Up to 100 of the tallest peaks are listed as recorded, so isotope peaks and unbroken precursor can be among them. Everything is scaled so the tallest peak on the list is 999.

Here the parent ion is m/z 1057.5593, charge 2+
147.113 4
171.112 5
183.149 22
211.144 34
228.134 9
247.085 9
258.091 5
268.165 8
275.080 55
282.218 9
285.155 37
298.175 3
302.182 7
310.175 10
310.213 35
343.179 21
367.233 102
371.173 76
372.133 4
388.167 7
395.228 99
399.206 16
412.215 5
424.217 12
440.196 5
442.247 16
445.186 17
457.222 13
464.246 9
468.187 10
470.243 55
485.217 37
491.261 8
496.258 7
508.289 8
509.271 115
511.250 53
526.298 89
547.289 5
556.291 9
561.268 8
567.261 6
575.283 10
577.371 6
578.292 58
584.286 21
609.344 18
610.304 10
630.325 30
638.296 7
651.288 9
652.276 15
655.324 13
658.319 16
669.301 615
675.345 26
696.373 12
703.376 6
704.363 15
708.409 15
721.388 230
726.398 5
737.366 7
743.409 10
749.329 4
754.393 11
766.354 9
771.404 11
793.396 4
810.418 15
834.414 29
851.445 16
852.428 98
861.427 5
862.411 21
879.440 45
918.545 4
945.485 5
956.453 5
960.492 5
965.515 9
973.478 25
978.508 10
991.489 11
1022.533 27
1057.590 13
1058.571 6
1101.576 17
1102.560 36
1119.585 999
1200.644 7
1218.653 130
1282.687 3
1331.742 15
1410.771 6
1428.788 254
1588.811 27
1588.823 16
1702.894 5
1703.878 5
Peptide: QIGINC(cam)PIVPGIMPISNYK - confident
Intensity explained: 86%
Cleavages seen: 13 of 18
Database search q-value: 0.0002
Stretches of unproven order: Q1-N5, P14-I15
Interpreted peaks: y1 = 147.113, y2 = 310.175, y3 = 424.217, y4 = 511.250, y6 = 721.388, y7 = 852.428, y8 = 965.515, y9 = 1022.533, y10 = 1119.585, y11 = 1218.653, y12 = 1331.742, y13 = 1428.788, y14 = 1588.823, b5 = 526.298, y6-H2O = 703.376, y6-NH3 = 704.363, y7-H2O = 834.414, y10-H2O = 1101.576, y10-NH3 = 1102.560, y11-H2O = 1200.644, y13-H2O = 1410.771, b4-NH3 = 395.228, b5-H2O = 508.289, b5-NH3 = 509.271, b6-NH3 = 669.301, b7-NH3 = 766.354, b8-NH3 = 879.440, b9-NH3 = 978.508, int IG = 171.112, int PI-CO = 183.149, int PI = 211.144, int IN = 228.134, int NC(cam)-CO = 247.085, int C(cam)P = 258.091, int PGI = 268.165, int NC(cam) = 275.080, int GIN = 285.155, int PIS = 298.175, int PIV = 310.213, int IVPG = 367.233, int C(cam)PI = 371.173, int NC(cam)P = 372.133, int INC(cam) = 388.167, int PGIM = 399.206, int GINC(cam) = 445.186, int C(cam)PIV = 470.243, int INC(cam)P = 485.217, int PGIMP = 496.258, int PISNY = 575.283, int PIVPGI = 577.371, int PGIMPI = 609.344

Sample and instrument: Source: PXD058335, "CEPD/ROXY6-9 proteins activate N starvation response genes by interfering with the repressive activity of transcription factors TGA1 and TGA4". In terms of species, the sample is from Arabidopsis thaliana. Recorded for this sample: strain: Col-0; material: root; treatment: biotin 150 µM, 1 h; extract: streptavidin pull-down of biotinylated proteins. Proteins were digested with trypsin. Spectra were acquired on Q Exactive HF. Where isotope peaks gave a fragment's charge, it was converted to its singly charged m/z.